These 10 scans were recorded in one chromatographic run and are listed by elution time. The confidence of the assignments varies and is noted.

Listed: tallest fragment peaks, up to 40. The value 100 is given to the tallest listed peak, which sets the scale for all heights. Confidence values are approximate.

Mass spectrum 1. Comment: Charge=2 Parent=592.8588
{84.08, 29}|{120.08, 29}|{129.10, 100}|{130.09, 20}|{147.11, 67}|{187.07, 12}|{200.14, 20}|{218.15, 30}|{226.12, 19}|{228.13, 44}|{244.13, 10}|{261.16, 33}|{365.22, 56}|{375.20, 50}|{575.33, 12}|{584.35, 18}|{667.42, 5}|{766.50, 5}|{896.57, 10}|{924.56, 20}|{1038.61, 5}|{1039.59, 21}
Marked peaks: y1 147.11; y2 261.16; y6 575.33; b7 667.42; b8 766.50; b10 924.56; b11 1038.61; y1-H2O 129.10; y1-NH3 130.09; y2-NH3 244.13; a10 896.57; parent-NH3++ 584.35; K-NH3 immonium 84.08
Candidates:
1. RLVIAGGVSANK (very likely)

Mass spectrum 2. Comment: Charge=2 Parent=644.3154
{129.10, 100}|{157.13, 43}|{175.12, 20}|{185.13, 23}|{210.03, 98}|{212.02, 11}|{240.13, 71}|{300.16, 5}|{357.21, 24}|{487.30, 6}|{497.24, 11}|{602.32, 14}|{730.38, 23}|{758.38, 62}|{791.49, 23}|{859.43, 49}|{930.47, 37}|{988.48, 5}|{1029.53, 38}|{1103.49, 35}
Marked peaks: y1 175.12; y4 487.30; y5 602.32; y6 730.38; y7 859.43; y9 1103.49; b2 185.13; b3 300.16; a2 157.13
Candidates:
1. LADEEQDALQR (very likely)

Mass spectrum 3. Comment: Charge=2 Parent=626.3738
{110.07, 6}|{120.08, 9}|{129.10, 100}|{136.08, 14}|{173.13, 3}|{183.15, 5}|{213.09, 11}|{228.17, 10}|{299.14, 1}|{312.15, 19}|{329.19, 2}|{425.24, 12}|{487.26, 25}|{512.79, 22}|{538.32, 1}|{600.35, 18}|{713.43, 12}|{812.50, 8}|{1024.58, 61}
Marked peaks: y3 329.19; y5 487.26; y6 600.35; y7 713.43; y8 812.50; y10 1024.58; y10++ 512.79; b2 228.17; int PD 213.09; int VPD 312.15; int PDVL 425.24; int PDVLI 538.32
Candidates:
1. KVPDVLIGTPGR (near certain)

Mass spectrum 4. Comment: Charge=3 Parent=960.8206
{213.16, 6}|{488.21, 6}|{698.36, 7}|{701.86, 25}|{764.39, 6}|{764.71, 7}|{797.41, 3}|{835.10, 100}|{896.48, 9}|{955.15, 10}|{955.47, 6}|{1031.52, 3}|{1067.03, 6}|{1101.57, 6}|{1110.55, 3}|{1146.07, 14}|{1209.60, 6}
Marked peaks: y11 1209.60; b4 488.21; b6 698.36; b7 797.41; b8 896.48; y17-H2O++ 955.47; parent-NH3+++ 955.15
Candidates:
1. RTDDLPVVGSQNLYLTGHDEVHSISK (long shot)
2. RTDDLPVVGSQNLYLTGHDEVHSLSK (long shot)

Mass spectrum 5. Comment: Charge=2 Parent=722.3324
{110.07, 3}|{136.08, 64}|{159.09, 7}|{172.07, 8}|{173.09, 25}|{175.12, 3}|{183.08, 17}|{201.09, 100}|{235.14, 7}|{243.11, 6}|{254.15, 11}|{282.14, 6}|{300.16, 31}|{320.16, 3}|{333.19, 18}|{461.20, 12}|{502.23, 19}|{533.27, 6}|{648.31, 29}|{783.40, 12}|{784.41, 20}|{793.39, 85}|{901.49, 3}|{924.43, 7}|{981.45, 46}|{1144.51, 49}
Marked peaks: y2 333.19; y4 533.27; y6 793.39; y7 924.43; y8 981.45; y9 1144.51; b2 201.09; b3 300.16; b2-H2O 183.08; b3-H2O 282.14; b5-H2O 502.23; a2 173.09; int VYG 320.16; int PYAE 461.20; Y immonium 136.08; W immonium 159.09
Candidates:
1. EAVYGMPYAEWK (near certain)

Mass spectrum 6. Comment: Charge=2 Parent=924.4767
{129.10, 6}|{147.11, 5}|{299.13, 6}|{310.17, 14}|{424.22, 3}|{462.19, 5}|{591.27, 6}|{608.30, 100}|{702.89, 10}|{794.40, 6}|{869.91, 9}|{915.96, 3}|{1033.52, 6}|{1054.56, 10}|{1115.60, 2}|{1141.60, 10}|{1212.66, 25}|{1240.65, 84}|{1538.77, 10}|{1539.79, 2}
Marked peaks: y1 147.11; y2 310.17; y3 424.22; y5 608.30; y7 794.40; y12++ 702.89; b9 1054.56; b10 1141.60; b11 1240.65; b14 1538.77; y1-H2O 129.10; y5-NH3 591.27; a11 1212.66; parent-NH3++ 915.96; int PSN 299.13; int PSNY 462.19
Candidates:
1. AEQDLRDLLSVPSNYK (very likely)

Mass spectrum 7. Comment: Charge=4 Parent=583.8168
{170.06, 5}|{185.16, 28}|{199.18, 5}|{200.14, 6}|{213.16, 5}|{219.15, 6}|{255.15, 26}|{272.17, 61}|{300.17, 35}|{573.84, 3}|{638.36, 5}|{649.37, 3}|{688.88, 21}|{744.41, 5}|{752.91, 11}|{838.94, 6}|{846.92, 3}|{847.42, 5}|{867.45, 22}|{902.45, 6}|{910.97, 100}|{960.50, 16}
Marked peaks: y5 649.37; y9++ 573.84; y10++ 638.36; y11++ 688.88; y12++ 752.91; y14++ 838.94; y15++ 867.45; y16++ 910.97; y17++ 960.50; b2 300.17; y12-NH3++ 744.41; y16-NH3++ 902.45; a2 272.17; int IV-CO 185.16; int IV 213.16
Candidates:
1. WLIVSGGDQTELREVFAQRK (near certain)

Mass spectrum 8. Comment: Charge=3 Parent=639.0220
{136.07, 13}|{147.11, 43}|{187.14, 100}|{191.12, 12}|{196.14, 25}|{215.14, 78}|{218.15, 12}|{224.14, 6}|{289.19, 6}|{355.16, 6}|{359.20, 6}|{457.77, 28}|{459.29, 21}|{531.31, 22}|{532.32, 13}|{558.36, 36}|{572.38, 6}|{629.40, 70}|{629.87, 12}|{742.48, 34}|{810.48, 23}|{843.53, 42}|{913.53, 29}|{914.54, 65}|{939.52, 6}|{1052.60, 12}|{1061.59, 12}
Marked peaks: y1 147.11; y3++ 187.14; y5 558.36; y6 629.40; y7 742.48; y8 843.53; a2 191.12; int LT 215.14; int PEQ 355.16
Candidates:
1. FAPTSTPEQLTLAGQLLK (very likely)

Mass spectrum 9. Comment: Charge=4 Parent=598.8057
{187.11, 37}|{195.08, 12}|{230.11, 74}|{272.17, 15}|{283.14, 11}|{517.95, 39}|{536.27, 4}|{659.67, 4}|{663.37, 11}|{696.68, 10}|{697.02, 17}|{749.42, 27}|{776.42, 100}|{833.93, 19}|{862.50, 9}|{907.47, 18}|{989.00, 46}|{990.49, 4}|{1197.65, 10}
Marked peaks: y6 749.42; y7 862.50; y10 1197.65; y11++ 663.37; y13++ 776.42; y13+++ 517.95; y14++ 833.93; y15++ 907.47; y16++ 989.00; y16+++ 659.67; b2 187.11; int TQ 230.11
Candidates:
1. SVTQYFDPEKGMFLADRFIK (very likely)

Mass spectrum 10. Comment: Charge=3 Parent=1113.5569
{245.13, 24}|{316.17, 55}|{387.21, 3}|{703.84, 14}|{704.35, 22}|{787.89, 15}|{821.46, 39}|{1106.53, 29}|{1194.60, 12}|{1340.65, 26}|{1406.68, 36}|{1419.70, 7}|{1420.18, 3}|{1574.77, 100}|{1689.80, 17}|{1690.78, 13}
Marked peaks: y7 821.46; y11 1194.60; y13 1406.68; y13++ 703.84; y15 1574.77; y15++ 787.89; y16 1689.80; y25++ 1340.65; y27++ 1419.70; b2 245.13; b3 316.17; y10-NH3 1106.53; y13++ M+1 704.35
Candidates:
1. MLALAGTPLGMNFAFLDPAPDAC(cam)AAPLGEHLR picked at isotope +1 (very likely)

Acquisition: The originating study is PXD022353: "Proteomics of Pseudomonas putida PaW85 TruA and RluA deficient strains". Taxon: Pseudomonas putida KT2440. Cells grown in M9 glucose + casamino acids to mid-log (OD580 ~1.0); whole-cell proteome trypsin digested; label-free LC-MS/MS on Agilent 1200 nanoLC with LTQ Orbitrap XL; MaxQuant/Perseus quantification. Digestion enzyme: trypsin. The measurements were made on LTQ Orbitrap XL.